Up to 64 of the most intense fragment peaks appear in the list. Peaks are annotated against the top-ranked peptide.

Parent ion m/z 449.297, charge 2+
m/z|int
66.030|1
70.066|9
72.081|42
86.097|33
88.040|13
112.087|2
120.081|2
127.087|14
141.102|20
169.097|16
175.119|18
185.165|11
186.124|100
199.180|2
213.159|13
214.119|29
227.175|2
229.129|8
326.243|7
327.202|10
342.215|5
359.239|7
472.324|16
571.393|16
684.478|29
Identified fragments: 72.081 (Imm-V), 86.097 (Imm-L/I), 112.087 (Imm-R-NH3), 175.119 (y(1)), 185.165 (int. VL-CO), 186.124 (a(2)), 199.180 (int. II-CO), 213.159 (int. VL), 214.119 (b(2)), 227.175 (int. II), 229.129 (y(2)-NH3), 326.243 (int. LVI), 327.202 (b(3)), 342.215 (y(3)-NH3), 359.239 (y(3)), 472.324 (y(4)), 571.393 (y(5)), 684.478 (y(6))
Peptide call: NVLVIIAR
Estimated confidence: 0.99
Close rivals: none close
Modified residues: none; Molecular formula: C41H76N12O10; Bonds covered: 5 of 7; Neutral mass: 896.579 Da; Residues whose order the peaks leave open: N1-V2, I6-A7

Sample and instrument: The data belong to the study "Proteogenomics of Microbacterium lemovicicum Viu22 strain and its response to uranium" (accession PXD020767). The biological source of the sample is Microbacterium sp. LEw-1055. Shotgun proteomics of the bacterium Microbacterium lemovicicum Viu22 exposed to 10 µM uranyl nitrate versus an untreated control, sampled at 30 min, 4 h and 24 h. Proteins were identified against a database derived from the strain's complete genome. Recorded for this sample: strain: Viu22. Digestion protease: trypsin. The instrument used was Q Exactive HF.